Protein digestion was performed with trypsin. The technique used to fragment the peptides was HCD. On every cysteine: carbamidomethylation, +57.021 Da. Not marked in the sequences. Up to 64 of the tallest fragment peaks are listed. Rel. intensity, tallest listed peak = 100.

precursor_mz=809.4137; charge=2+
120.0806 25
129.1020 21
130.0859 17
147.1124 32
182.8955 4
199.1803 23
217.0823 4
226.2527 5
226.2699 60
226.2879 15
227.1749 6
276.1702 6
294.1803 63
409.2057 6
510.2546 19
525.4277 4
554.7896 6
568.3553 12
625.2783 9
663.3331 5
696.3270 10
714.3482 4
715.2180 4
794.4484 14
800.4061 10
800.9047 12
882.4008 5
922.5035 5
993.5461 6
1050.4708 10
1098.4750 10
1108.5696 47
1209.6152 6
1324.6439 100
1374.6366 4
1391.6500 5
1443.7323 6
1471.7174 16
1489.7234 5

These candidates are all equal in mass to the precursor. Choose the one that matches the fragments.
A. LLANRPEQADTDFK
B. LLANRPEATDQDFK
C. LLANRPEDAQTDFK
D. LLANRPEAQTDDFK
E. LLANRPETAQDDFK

A, sequence LLANRPEQADTDFK.

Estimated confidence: confident
Peaks accounted for:
immonium F 120.0806
y(1)-H2O 129.1020
y(1)-NH3 130.0859
y(1) 147.1124
a(2) 199.1803
int DT 217.0823
b(2) 227.1749
y(2)-H2O 276.1702
y(2) 294.1803
y(3) 409.2057
y(4) 510.2546
b(10)^2 554.7896
b(5) 568.3553
y(5) 625.2783
b(7) 794.4484
prec-H2O^2 800.4061
prec-NH3^2 800.9047
b(8) 922.5035
b(9) 993.5461
y(9) 1050.4708
b(10) 1108.5696
b(11) 1209.6152
b(12) 1324.6439
y(12)-NH3 1374.6366
y(12) 1391.6500
b(13) 1471.7174